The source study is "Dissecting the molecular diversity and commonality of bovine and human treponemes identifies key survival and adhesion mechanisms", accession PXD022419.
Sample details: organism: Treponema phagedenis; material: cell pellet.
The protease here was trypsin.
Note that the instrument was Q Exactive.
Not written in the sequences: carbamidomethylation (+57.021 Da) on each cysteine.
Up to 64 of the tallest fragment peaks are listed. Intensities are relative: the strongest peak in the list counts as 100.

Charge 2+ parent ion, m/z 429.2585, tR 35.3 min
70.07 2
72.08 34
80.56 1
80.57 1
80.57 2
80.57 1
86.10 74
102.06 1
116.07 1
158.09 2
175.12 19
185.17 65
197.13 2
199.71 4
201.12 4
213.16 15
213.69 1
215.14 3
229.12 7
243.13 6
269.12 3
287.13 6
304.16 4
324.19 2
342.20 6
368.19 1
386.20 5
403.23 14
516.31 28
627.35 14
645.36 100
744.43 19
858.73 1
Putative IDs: {"LVEIVER": "firm"}
Precursor error: +0.7 ppm
Intensity explained: 95%
Cleavages seen: 6 of 6
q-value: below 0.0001
Peak assignments: 645.36 (y(5)+) | 86.10 (imm L/I) | 185.17 (a(2)+) | 72.08 (imm V) | 516.31 (y(4)+) | 175.12 (y(1)+) | 744.43 (y(6)+) | 213.16 (b(2)+) | 403.23 (y(3)+) | 627.35 (y(5)-H2O+) | 229.12 (int VE) | 243.13 (int EI) | 342.20 (b(3)+) | 287.13 (y(2)-NH3+) | 386.20 (y(3)-NH3+) | 304.16 (y(2)+) | 201.12 (int VE-CO) | 215.14 (int EI-CO) | 324.19 (b(3)-H2O+) | 158.09 (y(1)-NH3+) | 102.06 (imm E)